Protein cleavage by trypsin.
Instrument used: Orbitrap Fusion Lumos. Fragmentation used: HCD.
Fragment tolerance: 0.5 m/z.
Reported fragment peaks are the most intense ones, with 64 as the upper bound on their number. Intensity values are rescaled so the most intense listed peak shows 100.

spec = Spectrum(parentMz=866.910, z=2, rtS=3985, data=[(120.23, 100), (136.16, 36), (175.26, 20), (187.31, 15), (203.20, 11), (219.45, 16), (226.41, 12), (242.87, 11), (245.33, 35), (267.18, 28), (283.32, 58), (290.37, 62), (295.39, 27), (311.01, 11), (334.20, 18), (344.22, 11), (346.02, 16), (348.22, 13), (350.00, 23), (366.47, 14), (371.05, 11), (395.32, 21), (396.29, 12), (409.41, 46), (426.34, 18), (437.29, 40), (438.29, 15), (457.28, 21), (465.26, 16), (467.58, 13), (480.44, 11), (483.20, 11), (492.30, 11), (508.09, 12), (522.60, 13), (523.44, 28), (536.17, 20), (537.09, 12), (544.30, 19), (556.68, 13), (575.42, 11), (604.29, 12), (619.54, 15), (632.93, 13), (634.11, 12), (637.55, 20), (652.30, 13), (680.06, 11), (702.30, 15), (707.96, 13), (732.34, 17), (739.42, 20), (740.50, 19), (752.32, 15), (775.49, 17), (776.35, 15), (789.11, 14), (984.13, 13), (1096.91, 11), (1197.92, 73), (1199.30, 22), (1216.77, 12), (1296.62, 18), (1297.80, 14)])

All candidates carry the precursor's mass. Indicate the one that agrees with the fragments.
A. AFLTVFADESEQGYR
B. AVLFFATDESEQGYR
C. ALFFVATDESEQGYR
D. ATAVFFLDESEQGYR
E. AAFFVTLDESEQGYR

E, which is AAFFVTLDESEQGYR.

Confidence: 99%
Interpreted peaks: 120.23 [imm(F)]; 136.16 [imm(Y)]; 175.26 [y1]; 290.37 [b3]; 395.32 [y3]; 409.41 [a4]; 437.29 [b4]; 438.29 [b4 isotope]; 492.30 [y8 2+]; 523.44 [y4]; 536.17 [b5]; 619.54 [b6-H2O]; 637.55 [b6]; 652.30 [y5]; 739.42 [y6]; 1197.92 [y10]; 1296.62 [y11]; 1297.80 [y11 isotope]